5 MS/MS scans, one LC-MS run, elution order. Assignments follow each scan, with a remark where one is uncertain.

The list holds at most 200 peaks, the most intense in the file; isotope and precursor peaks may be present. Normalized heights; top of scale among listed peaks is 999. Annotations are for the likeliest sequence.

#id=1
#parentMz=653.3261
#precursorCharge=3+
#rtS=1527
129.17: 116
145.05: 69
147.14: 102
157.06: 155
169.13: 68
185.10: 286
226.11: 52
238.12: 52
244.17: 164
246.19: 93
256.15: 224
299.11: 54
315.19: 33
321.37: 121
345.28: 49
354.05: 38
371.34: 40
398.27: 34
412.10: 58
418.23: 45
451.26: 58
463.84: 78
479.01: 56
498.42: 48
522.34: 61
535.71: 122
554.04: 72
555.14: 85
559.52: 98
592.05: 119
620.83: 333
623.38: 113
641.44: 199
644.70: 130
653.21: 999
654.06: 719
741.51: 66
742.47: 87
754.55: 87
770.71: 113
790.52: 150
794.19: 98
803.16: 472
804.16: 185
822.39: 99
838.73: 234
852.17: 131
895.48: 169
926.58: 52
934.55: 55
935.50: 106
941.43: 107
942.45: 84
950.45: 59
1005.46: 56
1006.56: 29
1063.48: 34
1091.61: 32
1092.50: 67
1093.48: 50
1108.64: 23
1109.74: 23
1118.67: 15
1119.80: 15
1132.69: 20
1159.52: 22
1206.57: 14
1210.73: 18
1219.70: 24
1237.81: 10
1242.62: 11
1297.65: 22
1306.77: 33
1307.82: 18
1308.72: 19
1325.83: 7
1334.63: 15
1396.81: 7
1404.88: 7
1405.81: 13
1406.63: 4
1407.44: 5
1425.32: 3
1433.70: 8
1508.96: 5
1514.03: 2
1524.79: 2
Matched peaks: 147.14 -> y1, 157.06 -> a2, 185.10 -> b2, 226.11 -> y2-H2O, 238.12 -> b3-H2O, 244.17 -> y2, 256.15 -> b3, 321.37 -> y6²⁺, 345.28 -> y3, 463.84 -> y9²⁺, 498.42 -> y10-H3PO4²⁺, 555.14 -> y11-H3PO4²⁺, 592.05 -> y17³⁺ or y18-H3PO4³⁺, 620.83 -> prec-H3PO4³⁺, 623.38 -> y6-H2O or a7, 641.44 -> y6, 742.47 -> y7, 754.55 -> y15-H3PO4²⁺, 803.16 -> y16-H3PO4²⁺ or y15²⁺, 838.73 -> y17-H3PO4²⁺, 852.17 -> y16²⁺, 926.58 -> y9, 934.55 -> b10-H3PO4, 1108.64 -> y11-H3PO4, 1118.67 -> b12-H3PO4, 1206.57 -> y11, 1219.70 -> b13-H3PO4, 1306.77 -> y13-H3PO4, 1404.88 -> y13
Best hit: SPAPSNPTLS(+79.97)PSTPAKTPK, 98%
PTMs: phosphorylation on S10 | Organism: Mus musculus

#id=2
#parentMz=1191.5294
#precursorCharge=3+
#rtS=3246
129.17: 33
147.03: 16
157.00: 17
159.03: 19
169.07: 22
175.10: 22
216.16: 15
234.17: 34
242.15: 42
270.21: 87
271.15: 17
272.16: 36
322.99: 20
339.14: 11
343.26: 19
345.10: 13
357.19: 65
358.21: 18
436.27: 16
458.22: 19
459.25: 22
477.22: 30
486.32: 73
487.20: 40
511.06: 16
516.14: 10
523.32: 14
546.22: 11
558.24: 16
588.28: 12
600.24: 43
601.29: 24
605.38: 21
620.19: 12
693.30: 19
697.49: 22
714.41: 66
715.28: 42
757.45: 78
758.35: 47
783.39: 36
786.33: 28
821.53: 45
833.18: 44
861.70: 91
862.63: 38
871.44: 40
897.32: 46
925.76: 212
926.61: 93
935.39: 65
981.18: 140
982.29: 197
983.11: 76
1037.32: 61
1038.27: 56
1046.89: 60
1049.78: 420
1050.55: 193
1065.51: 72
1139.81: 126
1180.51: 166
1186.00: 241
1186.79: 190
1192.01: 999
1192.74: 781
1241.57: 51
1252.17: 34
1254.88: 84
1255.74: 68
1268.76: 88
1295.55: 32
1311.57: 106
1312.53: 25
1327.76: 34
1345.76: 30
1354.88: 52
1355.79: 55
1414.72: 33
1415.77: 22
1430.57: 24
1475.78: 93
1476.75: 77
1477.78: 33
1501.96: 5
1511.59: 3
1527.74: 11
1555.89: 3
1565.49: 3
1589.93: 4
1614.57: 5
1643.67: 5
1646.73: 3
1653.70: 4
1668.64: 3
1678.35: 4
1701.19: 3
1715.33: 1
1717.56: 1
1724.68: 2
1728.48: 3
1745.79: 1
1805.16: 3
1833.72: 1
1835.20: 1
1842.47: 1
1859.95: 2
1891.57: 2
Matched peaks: 147.03 -> y1, 159.03 -> imm W, 216.16 -> y2-H2O, 234.17 -> y2, 242.15 -> a2, 270.21 -> b2, 357.19 -> b3, 358.21 -> b3 iso1, 458.22 -> a4, 459.25 -> y4-H2O, 477.22 -> y4, 486.32 -> b4, 588.28 -> y5-NH3, 600.24 -> b5, 605.38 -> y5, 714.41 -> b6, 821.53 -> y7, 833.18 -> y15²⁺, 861.70 -> y16²⁺, 897.32 -> y17²⁺, 925.76 -> y18²⁺, 982.29 -> y19²⁺, 1046.89 -> y20²⁺, 1065.51 -> b9, 1139.81 -> y21²⁺, 1180.51 -> b10, 1254.88 -> y23²⁺, 1295.55 -> b11, 1327.76 -> y12, 1345.76 -> y25-H2O²⁺, 1354.88 -> y25²⁺, 1414.72 -> y13, 1415.77 -> y13 iso1, 1475.78 -> b27-H2O²⁺, 1527.74 -> y14
Best hit: RLSENNC(+47.98)SLDDWEIGAGHLSSSAFNSEKNESK, 85%
PTMs: trioxidation on C7 | Organism: Mus musculus

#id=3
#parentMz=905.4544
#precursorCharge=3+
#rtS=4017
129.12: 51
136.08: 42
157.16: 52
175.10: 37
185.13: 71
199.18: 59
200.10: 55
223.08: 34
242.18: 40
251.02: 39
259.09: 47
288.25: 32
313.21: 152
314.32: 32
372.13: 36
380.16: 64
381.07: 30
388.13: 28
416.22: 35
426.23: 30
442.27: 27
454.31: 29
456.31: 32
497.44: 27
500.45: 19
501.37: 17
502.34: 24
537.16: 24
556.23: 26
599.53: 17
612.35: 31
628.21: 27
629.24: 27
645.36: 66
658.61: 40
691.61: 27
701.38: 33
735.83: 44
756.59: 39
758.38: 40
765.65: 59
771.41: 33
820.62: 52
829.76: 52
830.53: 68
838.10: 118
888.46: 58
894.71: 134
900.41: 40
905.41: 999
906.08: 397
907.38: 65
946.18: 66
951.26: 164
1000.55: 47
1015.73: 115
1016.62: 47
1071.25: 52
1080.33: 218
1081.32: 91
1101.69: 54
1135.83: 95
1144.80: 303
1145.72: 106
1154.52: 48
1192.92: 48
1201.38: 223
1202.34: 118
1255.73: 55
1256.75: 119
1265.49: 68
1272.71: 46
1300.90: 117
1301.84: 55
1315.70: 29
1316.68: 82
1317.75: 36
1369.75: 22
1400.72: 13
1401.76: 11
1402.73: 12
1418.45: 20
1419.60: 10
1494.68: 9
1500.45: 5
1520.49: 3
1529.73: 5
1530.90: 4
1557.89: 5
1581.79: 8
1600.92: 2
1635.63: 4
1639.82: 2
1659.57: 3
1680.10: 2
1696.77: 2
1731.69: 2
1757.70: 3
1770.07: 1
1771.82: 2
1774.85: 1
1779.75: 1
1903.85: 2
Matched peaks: 129.12 -> y1-H2O, 185.13 -> b2, 242.18 -> y2-H2O, 313.21 -> b3, 416.22 -> y3, 426.23 -> b4, 537.16 -> b5-H2O, 599.53 -> y10-H2O²⁺, 645.36 -> y5, 701.38 -> y12²⁺, 756.59 -> y13-H2O²⁺, 758.38 -> y6, 765.65 -> y13²⁺, 829.76 -> y14²⁺, 838.10 -> y21-H2O³⁺ or y21-NH3³⁺, 894.71 -> y15²⁺, 951.26 -> y16²⁺, 1000.55 -> y8, 1015.73 -> y17²⁺, 1071.25 -> y18-H2O²⁺, 1080.33 -> y18²⁺, 1101.69 -> y9, 1144.80 -> y19²⁺, 1201.38 -> y20²⁺, 1265.49 -> y21²⁺, 1272.71 -> y11, 1300.90 -> y22²⁺, 1400.72 -> y12, 1401.76 -> y12 iso1, 1529.73 -> y13, 1530.90 -> y13 iso1
Best hit: IAQLEEELEEEQGNTELINDRLK with an M+1 precursor, 60% / IAQLEEELEEEQ(+0.98)GNTELINDRLK, 25%
Organism: Mus musculus

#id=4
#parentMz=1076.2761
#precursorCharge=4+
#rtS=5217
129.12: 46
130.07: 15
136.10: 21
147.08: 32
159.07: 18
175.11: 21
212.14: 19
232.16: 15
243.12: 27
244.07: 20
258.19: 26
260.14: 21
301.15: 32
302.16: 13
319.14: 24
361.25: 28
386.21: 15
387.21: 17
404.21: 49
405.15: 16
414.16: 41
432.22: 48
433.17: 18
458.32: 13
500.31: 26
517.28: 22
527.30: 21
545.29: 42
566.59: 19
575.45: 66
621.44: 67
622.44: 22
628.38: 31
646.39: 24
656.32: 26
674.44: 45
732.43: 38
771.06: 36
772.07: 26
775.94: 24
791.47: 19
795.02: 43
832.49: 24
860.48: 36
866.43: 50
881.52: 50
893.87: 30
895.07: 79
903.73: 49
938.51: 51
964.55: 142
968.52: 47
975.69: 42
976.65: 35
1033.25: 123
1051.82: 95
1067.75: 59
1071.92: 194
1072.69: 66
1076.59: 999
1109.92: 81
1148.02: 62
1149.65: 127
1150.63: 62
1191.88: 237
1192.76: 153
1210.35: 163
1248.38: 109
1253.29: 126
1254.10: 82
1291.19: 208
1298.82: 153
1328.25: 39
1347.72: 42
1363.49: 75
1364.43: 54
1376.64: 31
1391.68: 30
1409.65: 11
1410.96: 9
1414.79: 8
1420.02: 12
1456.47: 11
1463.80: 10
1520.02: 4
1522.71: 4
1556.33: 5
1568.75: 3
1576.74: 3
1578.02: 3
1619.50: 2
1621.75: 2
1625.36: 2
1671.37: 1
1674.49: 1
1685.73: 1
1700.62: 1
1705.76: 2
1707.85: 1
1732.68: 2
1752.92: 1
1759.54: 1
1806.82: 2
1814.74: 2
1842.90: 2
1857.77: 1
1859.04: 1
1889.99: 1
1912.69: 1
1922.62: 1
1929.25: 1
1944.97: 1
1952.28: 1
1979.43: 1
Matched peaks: 129.12 -> y1-H2O, 136.10 -> imm Y, 159.07 -> imm W, 175.11 -> b2, 243.12 -> y2-NH3, 260.14 -> y2, 301.15 -> b4-H2O, 319.14 -> b4, 361.25 -> y3, 404.21 -> a5, 414.16 -> b5-H2O, 432.22 -> b5, 433.17 -> b5 iso1, 517.28 -> a6, 545.29 -> b6, 575.45 -> y10²⁺, 621.44 -> y5, 622.44 -> y5 iso1, 646.39 -> a7, 656.32 -> b7-H2O, 674.44 -> b7, 732.43 -> b14²⁺, 775.94 -> y19³⁺, 795.02 -> y20³⁺, 860.48 -> b8, 866.43 -> y22³⁺, 881.52 -> y7, 938.51 -> y8, 1033.25 -> y17²⁺, 1051.82 -> b28³⁺, 1071.92 -> prec-H2O⁴⁺, 1109.92 -> y29³⁺, 1148.02 -> y30³⁺, 1149.65 -> y10, 1150.63 -> y10 iso1, 1191.88 -> y20²⁺, 1210.35 -> y31³⁺, 1248.38 -> y21²⁺, 1253.29 -> y32³⁺, 1298.82 -> y22²⁺, 1347.72 -> y35³⁺, 1363.49 -> y23²⁺, 1376.64 -> y36³⁺, 1391.68 -> y12, 1410.96 -> y24-H2O²⁺, 1420.02 -> y24²⁺, 1463.80 -> b14, 1556.33 -> y27²⁺
Best hit: SSSGLLEWDSKSDALETLGFLNHYQMKNPNGPYPYTLK with an M+1 precursor, 70% / SSSGLLEWDSKSDALETLGFLNHYQ(+0.98)MKNPNGPYPYTLK, 10% / SSSGLLEWDSKSDALETLGFLN(+0.98)HYQMKNPNGPYPYTLK, 5%
Organism: Mus musculus

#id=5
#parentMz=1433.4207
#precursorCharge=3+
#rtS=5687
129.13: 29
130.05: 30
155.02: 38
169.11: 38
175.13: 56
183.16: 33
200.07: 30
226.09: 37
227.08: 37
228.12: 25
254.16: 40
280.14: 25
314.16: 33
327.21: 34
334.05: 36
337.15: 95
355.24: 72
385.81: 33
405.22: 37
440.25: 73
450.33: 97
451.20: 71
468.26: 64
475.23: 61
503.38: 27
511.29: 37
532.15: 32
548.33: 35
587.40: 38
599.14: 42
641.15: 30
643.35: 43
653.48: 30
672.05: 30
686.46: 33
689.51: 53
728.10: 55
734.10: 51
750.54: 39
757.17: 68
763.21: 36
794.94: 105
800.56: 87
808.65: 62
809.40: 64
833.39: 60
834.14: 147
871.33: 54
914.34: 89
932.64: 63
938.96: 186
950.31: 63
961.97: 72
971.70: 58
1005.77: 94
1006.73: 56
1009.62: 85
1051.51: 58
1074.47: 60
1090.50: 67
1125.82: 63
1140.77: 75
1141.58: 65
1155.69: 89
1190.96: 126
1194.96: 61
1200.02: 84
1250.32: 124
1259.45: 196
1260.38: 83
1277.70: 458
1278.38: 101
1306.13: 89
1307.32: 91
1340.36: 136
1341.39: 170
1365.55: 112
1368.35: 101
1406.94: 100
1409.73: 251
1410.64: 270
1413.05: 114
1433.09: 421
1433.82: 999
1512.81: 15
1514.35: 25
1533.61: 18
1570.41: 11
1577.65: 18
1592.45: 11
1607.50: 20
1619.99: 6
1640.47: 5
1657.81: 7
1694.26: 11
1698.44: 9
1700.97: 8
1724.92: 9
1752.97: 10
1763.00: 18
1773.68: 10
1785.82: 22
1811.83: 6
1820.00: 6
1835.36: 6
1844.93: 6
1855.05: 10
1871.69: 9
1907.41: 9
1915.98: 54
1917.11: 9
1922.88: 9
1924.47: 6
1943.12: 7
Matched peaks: 155.02 -> b2, 175.13 -> y1, 226.09 -> a3, 254.16 -> b3, 327.21 -> a4, 337.15 -> b4-H2O, 355.24 -> b4, 440.25 -> a5, 450.33 -> b5-H2O, 468.26 -> b5, 587.40 -> y5-H2O, 833.39 -> b15²⁺, 1190.96 -> y31³⁺, 1250.32 -> y22-H2O²⁺, 1259.45 -> y22²⁺, 1277.70 -> y33³⁺, 1341.39 -> b24²⁺, 1409.73 -> a13, 1763.00 -> b16-H2O, 1785.82 -> y31²⁺, 1915.98 -> y33²⁺
Best hit: GPVTIPYPLFQSHVEDLYVEGLPEGIPFRRPSTYGIPR with an M+1 precursor, 85%
PTMs: none | Organism: Mus musculus

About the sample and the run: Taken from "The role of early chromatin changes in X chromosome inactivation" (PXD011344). This one is from Mus musculus. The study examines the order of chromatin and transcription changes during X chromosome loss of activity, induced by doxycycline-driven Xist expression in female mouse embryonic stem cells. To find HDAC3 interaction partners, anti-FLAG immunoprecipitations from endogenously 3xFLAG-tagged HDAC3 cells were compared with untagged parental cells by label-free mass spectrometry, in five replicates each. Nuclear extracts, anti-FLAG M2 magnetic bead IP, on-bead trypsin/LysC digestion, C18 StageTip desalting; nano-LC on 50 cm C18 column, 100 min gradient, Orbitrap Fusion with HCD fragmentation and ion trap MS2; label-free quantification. Sample conditions: strain: TX1072 female embryonic stem cell line or derived clone; material: embryonic stem cell nuclear extract; extract: anti-FLAG immunoprecipitation, on-bead digest. The sample was digested using trypsin. Instrument and fragmentation method: Orbitrap Fusion, HCD. The fragment scans are low resolution (about ±0.5 m/z).